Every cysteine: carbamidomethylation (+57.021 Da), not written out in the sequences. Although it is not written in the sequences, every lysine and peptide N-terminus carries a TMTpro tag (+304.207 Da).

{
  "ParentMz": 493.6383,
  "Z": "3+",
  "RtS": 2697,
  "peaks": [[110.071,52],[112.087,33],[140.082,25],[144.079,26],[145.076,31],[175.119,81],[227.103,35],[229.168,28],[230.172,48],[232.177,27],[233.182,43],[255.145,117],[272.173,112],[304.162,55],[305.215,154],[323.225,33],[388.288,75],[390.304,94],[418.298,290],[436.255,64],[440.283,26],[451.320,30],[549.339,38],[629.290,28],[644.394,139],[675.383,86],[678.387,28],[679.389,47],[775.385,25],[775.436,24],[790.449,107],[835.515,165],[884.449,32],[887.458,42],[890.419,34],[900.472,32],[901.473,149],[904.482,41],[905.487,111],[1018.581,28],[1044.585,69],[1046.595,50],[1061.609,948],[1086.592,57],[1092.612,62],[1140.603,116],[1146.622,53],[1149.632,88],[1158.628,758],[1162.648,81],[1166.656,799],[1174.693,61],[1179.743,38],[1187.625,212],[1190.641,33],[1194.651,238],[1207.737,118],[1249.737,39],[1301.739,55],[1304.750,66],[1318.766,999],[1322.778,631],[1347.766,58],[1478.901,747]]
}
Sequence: LPEMKPR
Chance of being right: 99%
PTMs: only the fixed ones | Chemical formula: C54[13C]14H117N13[15N]4O16S | Precursor error: -0.4 ppm | Share of listed intensity explained: 36% | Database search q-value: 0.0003 | Source protein: Protein AAR2 homolog (Aar2, A0A0G2K0P7) | Observed mass: 1477.893 Da | Residues the ladder does not order: P2-E3
Ions assigned:
1061.609	y6
1478.901	prec
418.298	b1
835.515	y4
305.215	tag ion
644.394	b3
1207.737	b5
255.145	y2-NH3
272.173	y2
790.449	internal PEMK
390.304	a1
175.119	y1
1044.585	y6-NH3
1179.743	a5
112.087	imm R-NH3
775.436	b4

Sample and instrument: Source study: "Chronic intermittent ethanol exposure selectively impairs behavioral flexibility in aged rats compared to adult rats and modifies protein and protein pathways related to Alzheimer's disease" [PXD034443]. Sampled organism(s): Rattus norvegicus. Conditions of this sample: material: hippocampus; time: aged (70 weeks old at start); tmt mix: ethanol gavage and water gavage rats; fraction: 15. The digestion used trypsin. The instrument in this experiment was Q Exactive HF.